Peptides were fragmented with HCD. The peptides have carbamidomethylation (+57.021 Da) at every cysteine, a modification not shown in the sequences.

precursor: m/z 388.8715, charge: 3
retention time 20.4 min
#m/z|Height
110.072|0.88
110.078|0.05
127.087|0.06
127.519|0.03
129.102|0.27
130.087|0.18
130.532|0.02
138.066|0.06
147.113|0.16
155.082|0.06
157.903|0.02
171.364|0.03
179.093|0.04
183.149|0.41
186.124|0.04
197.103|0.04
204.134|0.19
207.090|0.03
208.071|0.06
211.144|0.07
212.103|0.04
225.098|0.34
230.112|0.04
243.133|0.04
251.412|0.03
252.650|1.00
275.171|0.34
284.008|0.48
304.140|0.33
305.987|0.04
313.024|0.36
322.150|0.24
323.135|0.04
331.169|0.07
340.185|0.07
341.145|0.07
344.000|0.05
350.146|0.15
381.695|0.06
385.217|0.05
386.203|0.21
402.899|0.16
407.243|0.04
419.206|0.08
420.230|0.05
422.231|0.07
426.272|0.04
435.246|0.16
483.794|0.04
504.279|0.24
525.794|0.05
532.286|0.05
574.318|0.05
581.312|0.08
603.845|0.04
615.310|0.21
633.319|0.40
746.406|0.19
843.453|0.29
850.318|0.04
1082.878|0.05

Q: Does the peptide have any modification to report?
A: None.

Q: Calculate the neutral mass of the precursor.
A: That works out to 1163.593 Da: (m/z − 1.00728) × 3.

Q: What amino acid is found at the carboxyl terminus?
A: K (lysine).

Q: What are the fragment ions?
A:
ion	m/z
y1 +K	147.113
y2 +G	204.134
y3 +A	275.171
y5 +TQ	504.279
y6 +E	633.319
y7 +L	746.406
y8 +P	843.453
y8^2	422.231
b3 +PSH	322.150
b4 +P	419.206
b5 +L	532.286
b6^2 +E	331.169
b7^2 +T	381.695
y1-H2O	129.102
y1-NH3	130.087
y2-H2O	186.124
y4-H2O	385.217
y4-NH3	386.203
y6-H2O	615.310
b3-H2O	304.140
int PL-CO	183.149
int SH-CO	197.103
int SH-H2O	207.090
int PL	211.144
int TQ-H2O	212.103
int SH	225.098
int TQ	230.112
int LE	243.133
int PLE	340.185
immonium H	110.072

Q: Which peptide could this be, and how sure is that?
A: PSHPLETQAGK - secure

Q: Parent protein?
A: NAD-dependent protein deacetylase sirtuin-2 (SIRT2, Q8IXJ6), residues 6 to 16.

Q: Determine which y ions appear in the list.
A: y1, y2, y3, y5, y6, y7 and y8.

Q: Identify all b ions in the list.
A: b3, b4, b5, b6 and b7.

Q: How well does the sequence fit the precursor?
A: The theoretical value, m/z 388.8718, yields a relative error of -0.7 ppm.